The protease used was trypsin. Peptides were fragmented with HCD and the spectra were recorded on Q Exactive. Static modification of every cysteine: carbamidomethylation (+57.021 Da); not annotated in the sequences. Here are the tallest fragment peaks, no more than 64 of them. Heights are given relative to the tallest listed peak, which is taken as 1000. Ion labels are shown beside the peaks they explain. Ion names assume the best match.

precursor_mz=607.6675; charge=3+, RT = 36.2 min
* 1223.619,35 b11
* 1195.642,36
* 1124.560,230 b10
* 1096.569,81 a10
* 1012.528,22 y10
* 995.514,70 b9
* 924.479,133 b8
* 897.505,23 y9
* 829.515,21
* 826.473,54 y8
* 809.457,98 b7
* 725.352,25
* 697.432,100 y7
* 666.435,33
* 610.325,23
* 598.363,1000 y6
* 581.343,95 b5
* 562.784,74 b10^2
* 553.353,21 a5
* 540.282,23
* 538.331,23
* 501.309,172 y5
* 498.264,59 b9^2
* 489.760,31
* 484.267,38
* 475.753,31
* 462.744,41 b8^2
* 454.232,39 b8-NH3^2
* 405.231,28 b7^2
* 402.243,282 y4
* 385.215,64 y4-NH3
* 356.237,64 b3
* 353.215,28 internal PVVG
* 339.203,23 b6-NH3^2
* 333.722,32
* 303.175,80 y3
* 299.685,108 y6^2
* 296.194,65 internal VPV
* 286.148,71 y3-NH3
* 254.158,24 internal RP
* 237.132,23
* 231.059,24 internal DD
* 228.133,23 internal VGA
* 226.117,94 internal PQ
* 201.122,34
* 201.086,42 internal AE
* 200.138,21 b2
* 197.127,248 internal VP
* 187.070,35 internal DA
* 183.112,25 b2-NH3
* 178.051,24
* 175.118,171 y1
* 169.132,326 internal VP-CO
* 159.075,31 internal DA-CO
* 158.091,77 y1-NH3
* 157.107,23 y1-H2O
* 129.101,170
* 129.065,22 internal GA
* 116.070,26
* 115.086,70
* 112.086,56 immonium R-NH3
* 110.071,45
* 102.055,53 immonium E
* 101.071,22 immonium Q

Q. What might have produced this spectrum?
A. AKRPQLDDAEVPVVGAR (prob. 0.99)

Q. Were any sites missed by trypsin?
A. 1, located after K2.

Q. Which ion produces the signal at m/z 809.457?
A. m/z 809.457 is identified as b7, representing the first 7 residues (AKRPQLD), charge 1+.

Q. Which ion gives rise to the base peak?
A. The ion observed at m/z 598.363 is y6. It represents the last 6 residues (PVVGAR), charge 1+.

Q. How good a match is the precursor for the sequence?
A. The deviation from the calculated m/z of 607.6708 is -5.4 ppm.